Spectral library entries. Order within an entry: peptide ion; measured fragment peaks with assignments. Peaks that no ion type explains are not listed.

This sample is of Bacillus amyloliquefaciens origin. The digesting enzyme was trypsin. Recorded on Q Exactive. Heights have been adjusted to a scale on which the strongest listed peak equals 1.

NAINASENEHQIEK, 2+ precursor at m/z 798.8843
110.072:0.03 = immonium H
129.102:0.12 = y1-H2O
130.086:0.11 = y1-NH3
147.113:0.19 = y1
158.093:0.70 = a2
169.060:0.04 = b2-NH3
186.087:1.00 = b2
228.134:0.09 = internal-IN
258.145:0.10 = y2-H2O
276.157:0.08 = y2
281.161:0.10 = b3-H2O
282.145:0.05 = b3-NH3
299.171:0.57 = b3
389.239:0.11 = y3
413.212:0.03 = b4
484.251:0.09 = b5
500.273:0.04 = y4-NH3
517.298:0.12 = y4
649.802:0.12 = y11(2+)
654.357:0.16 = y5
706.343:0.05 = y12(2+)
790.375:0.04 = p-NH3(2+)
897.436:0.11 = y7
1026.479:0.14 = y8
1080.461:0.03 = b10
1095.505:0.04 = y9-H2O
1113.515:0.41 = y9
1184.555:0.26 = y10
1280.573:0.03 = y11-H2O
1281.570:0.19 = y11-NH3
1298.599:0.54 = y11
1411.668:0.08 = y12
Estimated confidence: very strong, 99%

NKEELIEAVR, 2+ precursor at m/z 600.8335
175.118:0.15 = y1
225.136:0.08 = b2-H2O
226.118:0.28 = b2-NH3
243.145:0.10 = b2
372.187:0.08 = b3
474.264:0.15 = y4
587.351:0.16 = y5
700.434:0.37 = y6
829.480:0.64 = y7
958.524:1.00 = y8
Estimated confidence: very strong, 99%

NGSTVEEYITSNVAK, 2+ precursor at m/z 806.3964
102.055:0.11 = immonium E
129.102:0.17 = y1-H2O
136.075:0.14 = immonium Y
144.076:0.09 = a2
147.113:0.30 = y1
172.071:0.55 = b2
201.123:0.09 = y2-NH3
218.151:0.28 = y2
241.092:0.39 = b3-H2O
259.102:0.14 = b3
342.140:0.54 = b4-H2O
431.263:0.10 = y4
441.210:0.12 = b5-H2O
518.292:0.47 = y5
619.341:0.70 = y6
732.419:0.35 = y7
895.481:0.50 = y8
1024.531:0.15 = y9
1153.570:1.00 = y10
1252.624:0.41 = y11
1353.673:0.28 = y12
Estimated confidence: very strong, 99%

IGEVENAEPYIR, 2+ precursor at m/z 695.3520
102.055:0.25 = immonium E
136.076:0.10 = immonium Y
143.118:0.08 = a2
171.113:0.50 = b2
175.119:0.31 = y1
187.071:0.27 = internal-GE
201.124:0.32 = internal-EV-CO
229.119:0.11 = internal-EV
286.139:0.14 = internal-GEV
300.156:0.57 = b3
548.319:1.00 = y4
677.360:0.40 = y5
748.393:0.28 = y6
862.441:0.59 = y7
974.456:0.10 = y8-NH3
991.484:0.74 = y8
1090.550:0.42 = y9
1276.606:0.34 = y11
Estimated confidence: very strong, 99%

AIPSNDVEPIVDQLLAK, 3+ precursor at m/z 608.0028
102.055:0.24 = immonium E
129.101:0.05 = y1-H2O
147.113:0.08 = y1
157.134:1.00 = a2
183.149:0.46 = internal-IP-CO
185.128:0.17 = b2
201.124:0.07 = y2-NH3
211.144:0.17 = internal-IP
218.150:0.18 = y2
230.077:0.05 = internal-ND
244.092:0.17 = internal-DQ
310.213:0.06 = internal-PIV
317.107:0.15 = internal-SND
329.144:0.06 = internal-NDV
331.234:0.20 = y3
343.160:0.17 = internal-VDQ
357.176:0.20 = internal-DQL
414.161:0.95 = internal-PSND
425.238:0.09 = internal-PIVD
444.316:0.09 = y4
456.243:0.08 = internal-IVDQ
498.807:0.18 = y9(2+)
513.233:0.28 = internal-PSNDV
553.297:0.07 = internal-PIVDQ
572.379:0.15 = y5
642.272:0.58 = internal-PSNDVE
687.404:0.38 = y6
786.473:0.77 = y7
996.613:0.38 = y9
Estimated confidence: very strong, 99%